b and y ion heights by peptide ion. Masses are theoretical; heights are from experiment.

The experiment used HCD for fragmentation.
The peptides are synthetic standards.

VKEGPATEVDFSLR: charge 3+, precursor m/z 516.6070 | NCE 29
175.119 5 y1
228.171 8 b2
256.147 1 b5^2
261.655 4 y4^2
288.203 5 y2
291.666 1 b6^2
319.169 3 y5^2
342.190 4 b7^2
357.213 3 b3
368.703 6 y6^2
375.235 28 y3
406.711 14 b8^2
414.235 2 b4
456.245 2 b9^2
483.748 2 y8^2
513.759 6 b10^2
522.303 46 y4
567.793 3 y10^2
582.325 10 b6
587.293 2 b11^2
596.304 1 y11^2
630.809 1 b12^2
637.330 100 y5
660.825 1 y12^2
683.372 10 b7
724.873 6 y13^2
736.399 42 y6
812.415 33 b8
865.441 13 y7
911.483 3 b9
966.489 3 y8
1026.510 3 b10
1037.526 1 y9

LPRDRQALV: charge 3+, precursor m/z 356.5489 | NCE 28
118.086 23 y1
231.170 1 y2
319.690 7 b5^2
383.720 22 b6^2
419.238 100 b7^2
429.251 2 y7^2
475.780 59 b8^2
477.778 53 y8^2
482.272 3 b4
638.373 1 b5
837.469 3 b7

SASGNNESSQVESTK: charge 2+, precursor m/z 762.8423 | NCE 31
147.113 14 y1
159.076 37 b2
246.108 15 b3
248.160 19 y2
303.130 6 b4
335.193 65 y3
417.173 5 b5
464.235 60 y4
531.216 5 b6
563.304 36 y5
660.258 10 b7
683.808 17 y13^2
691.362 17 y6
778.394 46 y7
865.426 100 y8
994.469 48 y9
1108.512 44 y10
1222.555 13 y11
1279.576 20 y12
1366.608 12 y13

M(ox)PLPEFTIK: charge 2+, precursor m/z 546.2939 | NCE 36
147.113 25 y1
245.095 29 b2
260.197 10 y2
358.180 26 b3
361.245 12 y3
367.708 9 y6^2
472.776 1 y8^2
508.313 18 y4
584.275 4 b5
637.356 6 y5
731.343 2 b6
734.408 100 y6
832.391 1 b7
847.492 12 y7
944.545 11 y8

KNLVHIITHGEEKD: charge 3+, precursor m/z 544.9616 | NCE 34
134.045 25 y1
243.145 9 b2
262.140 43 y2
296.682 53 b5^2
353.224 22 b6^2
356.229 11 b3
357.656 26 y6^2
391.182 20 y3
408.180 13 y7^2
409.766 5 b7^2
455.298 27 b4
460.290 3 b8^2
464.722 6 y8^2
520.225 5 y4
521.264 8 y9^2
528.819 6 b9^2
557.330 9 b10^2
577.246 51 y5
589.794 52 y10^2
592.357 100 b5
621.851 19 b11^2
639.328 16 y11^2
686.373 24 b12^2
695.870 13 y12^2
705.441 28 b6
714.305 43 y6
750.420 3 b13^2
752.891 34 y13^2
815.353 56 y7
818.525 8 b7
919.572 6 b8
928.437 41 y8
1041.521 20 y9
1178.580 12 y10
1277.648 3 y11

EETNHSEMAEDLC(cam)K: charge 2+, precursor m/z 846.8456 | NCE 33
147.113 27 y1
259.092 13 b2
307.143 100 y2
360.140 3 b3
414.162 1 b7^2
420.228 36 y3
474.183 2 b4
515.201 2 b9^2
535.254 22 y4
610.258 21 y10^2
611.242 20 b5
637.236 7 b11^2
664.297 10 y5
667.279 10 y11^2
693.778 1 b12^2
698.274 11 b6
717.803 17 y12^2
735.334 16 y6
827.317 15 b7
866.375 15 y7
958.357 14 b8
995.417 18 y8
1029.394 11 b9
1082.449 46 y9
1158.437 10 b10
1219.508 16 y10
1273.464 34 b11
1333.551 3 y11
1386.548 11 b12
1434.599 4 y12
1546.578 4 b13